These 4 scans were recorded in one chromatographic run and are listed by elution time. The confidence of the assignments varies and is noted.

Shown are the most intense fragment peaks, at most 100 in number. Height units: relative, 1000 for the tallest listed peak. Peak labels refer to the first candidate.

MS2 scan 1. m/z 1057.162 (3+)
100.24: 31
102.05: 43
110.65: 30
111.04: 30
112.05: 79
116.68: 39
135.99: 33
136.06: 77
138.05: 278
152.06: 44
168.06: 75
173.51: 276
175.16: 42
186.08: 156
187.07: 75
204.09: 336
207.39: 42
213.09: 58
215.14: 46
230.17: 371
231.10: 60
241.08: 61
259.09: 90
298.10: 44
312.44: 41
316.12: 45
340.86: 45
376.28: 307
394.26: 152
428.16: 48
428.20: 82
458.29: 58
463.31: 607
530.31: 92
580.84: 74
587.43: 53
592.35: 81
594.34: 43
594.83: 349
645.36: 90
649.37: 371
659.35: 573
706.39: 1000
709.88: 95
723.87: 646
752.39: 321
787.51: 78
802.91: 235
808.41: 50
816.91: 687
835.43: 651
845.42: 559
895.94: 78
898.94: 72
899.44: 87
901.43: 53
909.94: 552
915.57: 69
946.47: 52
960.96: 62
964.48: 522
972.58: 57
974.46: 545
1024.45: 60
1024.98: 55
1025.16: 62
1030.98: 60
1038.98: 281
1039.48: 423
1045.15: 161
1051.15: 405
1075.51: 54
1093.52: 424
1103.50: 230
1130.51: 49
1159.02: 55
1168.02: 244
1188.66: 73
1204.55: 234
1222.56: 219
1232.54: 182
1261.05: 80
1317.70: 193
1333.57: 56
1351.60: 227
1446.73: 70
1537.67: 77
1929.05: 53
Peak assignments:
y(1): 376.28
y(2): 463.31
y(3): 592.35
y(4): 649.37
y(5): 706.39
y(6): 835.43
y(7): 964.48
y(8): 1093.52
y(9): 1222.56
y(10): 1351.60
y(12): 1537.67
b(1): 587.43
b(3): 787.51
b(3)^2: 394.26
b(4): 915.57
b(4)^2: 458.29
b(5): 972.58
b(6)^2: 530.31
b(7): 1188.66
b(7)^2: 594.83
b(8): 1317.70
b(8)^2: 659.35
b(9): 1446.73
b(9)^2: 723.87
b(10)^2: 752.39
b(11)^2: 816.91
b(12)^2: 845.42
b(13)^2: 909.94
b(14)^2: 974.46
b(15)^2: 1038.98
b(16)^2: 1103.50
b(17)^2: 1168.02
b(18)^2: 1232.54
b(19)^2: 1261.05
y(7)-18: 946.47
y(8)-18: 1075.51
y(9)-18: 1204.55
b(13)-17^2: 901.43
b(17)-18^2: 1159.02
precursor-18^3: 1051.15
EG internal: 187.07
EE-28 internal: 231.10
EE-18 internal: 241.08
EE internal: 259.09
immonium E: 102.05
whole tag: 230.17
b(15)^2 13C: 1039.48
Leading candidate: (+229.16)-K(+229.16)AEQGSEEEGEGEEEEEEGGESK(+229.16) [99%]

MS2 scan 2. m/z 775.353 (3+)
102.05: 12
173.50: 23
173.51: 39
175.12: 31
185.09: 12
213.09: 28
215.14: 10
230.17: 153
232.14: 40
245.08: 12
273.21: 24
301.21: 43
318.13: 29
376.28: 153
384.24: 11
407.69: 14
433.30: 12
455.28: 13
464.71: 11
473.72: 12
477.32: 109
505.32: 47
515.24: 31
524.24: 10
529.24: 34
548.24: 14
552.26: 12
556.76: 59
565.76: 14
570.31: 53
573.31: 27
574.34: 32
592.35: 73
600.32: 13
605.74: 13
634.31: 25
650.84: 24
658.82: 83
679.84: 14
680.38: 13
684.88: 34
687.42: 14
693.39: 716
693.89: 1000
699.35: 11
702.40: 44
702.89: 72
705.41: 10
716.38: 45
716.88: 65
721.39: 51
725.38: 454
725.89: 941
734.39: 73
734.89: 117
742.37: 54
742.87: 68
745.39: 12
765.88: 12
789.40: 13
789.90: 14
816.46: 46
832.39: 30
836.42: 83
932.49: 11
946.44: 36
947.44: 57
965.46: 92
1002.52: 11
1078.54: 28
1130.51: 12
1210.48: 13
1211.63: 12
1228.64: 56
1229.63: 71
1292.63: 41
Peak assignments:
y(1): 376.28
y(2): 477.32
y(3): 592.35
y(4): 721.39
y(5): 836.42
y(6): 965.46
y(7): 1078.54
y(3)-18: 574.34
y(6)-18: 947.44
b(6)-98: 832.39
immonium E: 102.05
whole tag: 230.17
Leading candidate: (+229.16)-ESSES(+79.97)TNTTIEDEDTK(+229.16) [40%]; alternatively (+229.16)-ESS(+79.97)ESTNTTIEDEDTK(+229.16) [25%]; alternatively (+229.16)-ES(+79.97)SESTNTTIEDEDTK(+229.16) [15%]; alternatively (+229.16)-ESSEST(+79.97)NTTIEDEDTK(+229.16) [10%]

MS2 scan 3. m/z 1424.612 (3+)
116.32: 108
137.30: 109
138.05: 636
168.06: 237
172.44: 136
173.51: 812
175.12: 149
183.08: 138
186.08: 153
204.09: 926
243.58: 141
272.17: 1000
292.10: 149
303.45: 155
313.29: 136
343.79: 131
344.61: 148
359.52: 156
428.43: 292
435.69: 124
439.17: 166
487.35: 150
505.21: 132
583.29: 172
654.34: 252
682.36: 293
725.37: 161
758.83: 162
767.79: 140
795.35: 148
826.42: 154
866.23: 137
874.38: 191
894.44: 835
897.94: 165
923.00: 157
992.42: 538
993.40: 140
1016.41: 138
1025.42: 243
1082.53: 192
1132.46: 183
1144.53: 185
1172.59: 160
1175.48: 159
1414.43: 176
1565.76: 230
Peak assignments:
y(1): 175.12
y(2): 272.17
y(3): 439.17
y(8): 992.42
b(4): 654.34
b(5): 725.37
b(6): 826.42
b(9): 1144.53
b(13)^2: 758.83
b(18)^2: 1025.42
y(5)-98: 583.29
y(6)-98: 682.36
y(8)-98: 894.44
y(10)-98: 1082.53
y(15)-98: 1565.76
b(18)-18^2: 1016.41
b(22)-18^2: 1175.48
Leading candidate: (+229.16)-EGTHATC(+57.02)ASEEGGTESSESGSSLQPLSADSTPDVNQS(+79.97)PR [90%]

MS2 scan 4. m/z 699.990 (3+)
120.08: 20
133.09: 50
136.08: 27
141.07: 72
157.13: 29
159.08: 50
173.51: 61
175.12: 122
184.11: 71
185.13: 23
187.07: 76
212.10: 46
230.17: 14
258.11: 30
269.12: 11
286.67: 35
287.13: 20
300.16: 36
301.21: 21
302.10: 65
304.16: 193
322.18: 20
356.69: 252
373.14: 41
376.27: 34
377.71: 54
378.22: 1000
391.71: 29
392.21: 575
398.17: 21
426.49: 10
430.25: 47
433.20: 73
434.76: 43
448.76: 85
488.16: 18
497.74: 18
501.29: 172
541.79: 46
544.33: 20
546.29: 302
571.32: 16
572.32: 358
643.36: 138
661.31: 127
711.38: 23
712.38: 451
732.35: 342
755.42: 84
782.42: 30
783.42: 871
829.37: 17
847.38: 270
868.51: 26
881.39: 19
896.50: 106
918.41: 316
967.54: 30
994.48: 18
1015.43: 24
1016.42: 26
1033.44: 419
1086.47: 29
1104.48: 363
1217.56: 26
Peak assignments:
y(1): 175.12
y(2): 304.16
y(3): 433.20
y(4): 546.29
y(5): 661.31
y(6): 732.35
y(7): 847.38
y(8): 918.41
y(9): 1033.44
y(10): 1104.48
y(11): 1217.56
b(1): 301.21
b(2): 430.25
b(3): 501.29
b(4): 572.32
b(5): 643.36
b(7): 881.39
b(8): 994.48
y(2)-17: 287.13
y(7)-18: 829.37
y(9)-18: 1015.43
y(9)-17: 1016.42
y(10)-18: 1086.47
b(6)-98: 712.38
b(7)-98: 783.42
b(8)-98: 896.50
b(9)-98: 967.54
a(4): 544.33
AL-28 internal: 157.13
AD-28 internal: 159.08
AL internal: 185.13
AD internal: 187.07
ADA internal: 258.11
LAD internal: 300.16
DAD internal: 302.10
ADAD internal: 373.14
whole tag: 230.17
Leading candidate: (+229.16)-AEAAAS(+79.97)ALADADADLEER [99%]

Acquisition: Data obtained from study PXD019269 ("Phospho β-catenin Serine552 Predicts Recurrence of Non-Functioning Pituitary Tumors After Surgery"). Origin (species): Homo sapiens. Phosphoproteomic comparison of non-functioning pituitary neuroendocrine tumours grouped as non-invasive/non-recurrent, invasive and recurrent, aiming to find phosphorylation markers of recurrence after surgery. Tumour lysates were pooled per subgroup, TMT 4-plex labelled, combined, fractionated into 12 fractions and each fraction run in duplicate. Conditions of this sample: material: pituitary tumour tissue; clinical group: non-functioning pituitary tumour; extract: TiO2 phosphopeptide enrichment; tmt channels: non-invasive/non-recurrent (126), invasive (127, 129), recurrent (130); fraction: bRPLC fraction 10. Proteins were subjected to digestion with trypsin. Acquisition details: instrument LTQ Orbitrap, fragmentation HCD.